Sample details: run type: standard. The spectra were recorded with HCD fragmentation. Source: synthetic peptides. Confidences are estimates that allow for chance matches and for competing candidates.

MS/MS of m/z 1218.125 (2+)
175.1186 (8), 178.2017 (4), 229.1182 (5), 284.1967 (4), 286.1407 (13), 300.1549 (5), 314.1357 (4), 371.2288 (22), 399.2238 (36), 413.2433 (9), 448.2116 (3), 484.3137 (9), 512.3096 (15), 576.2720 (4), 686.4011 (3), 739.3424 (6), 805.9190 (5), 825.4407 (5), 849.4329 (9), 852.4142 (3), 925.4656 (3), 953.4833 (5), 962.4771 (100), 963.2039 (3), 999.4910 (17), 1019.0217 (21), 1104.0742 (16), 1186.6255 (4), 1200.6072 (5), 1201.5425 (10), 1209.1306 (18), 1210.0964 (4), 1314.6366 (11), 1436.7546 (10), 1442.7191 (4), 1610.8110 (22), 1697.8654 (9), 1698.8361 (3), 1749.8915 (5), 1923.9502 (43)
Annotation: [(175.1186, "y1+"), (448.2116, "y4+"), (576.2720, "y5+"), (739.3424, "y6+"), (852.4142, "y7+"), (999.4910, "y8+"), (1201.5425, "y10+"), (1314.6366, "y11+"), (1442.7191, "y12+"), (1610.8110, "y14+"), (805.9190, "y14++"), (1697.8654, "y15+"), (849.4329, "y15++"), (1923.9502, "y17+"), (962.4771, "y17++"), (1019.0217, "y18++"), (1104.0742, "y20++"), (229.1182, "b2+"), (286.1407, "b3+"), (399.2238, "b4+"), (512.3096, "b5+"), (825.4407, "b8+"), (1436.7546, "b14+"), (953.4833, "y17-H2O++"), (371.2288, "a4+"), (484.3137, "a5+"), (1209.1306, "precursor-H2O++"), (284.1967, "GII internal"), (300.1549, "EGI internal"), (314.1357, "PES internal"), (413.2433, "EGII internal")]
Top hit: VEGIIPESPAKLSDFLYQTGDR
Probability: 99%
Modifications: none; Formula: C109H171N27O36; Theoretical neutral mass: 2434.2380 Da; Bond coverage: 15 of 21; Order not shown by the fragments: V1-E2, P6-E7, P9-A10, S13-D14, T19-D21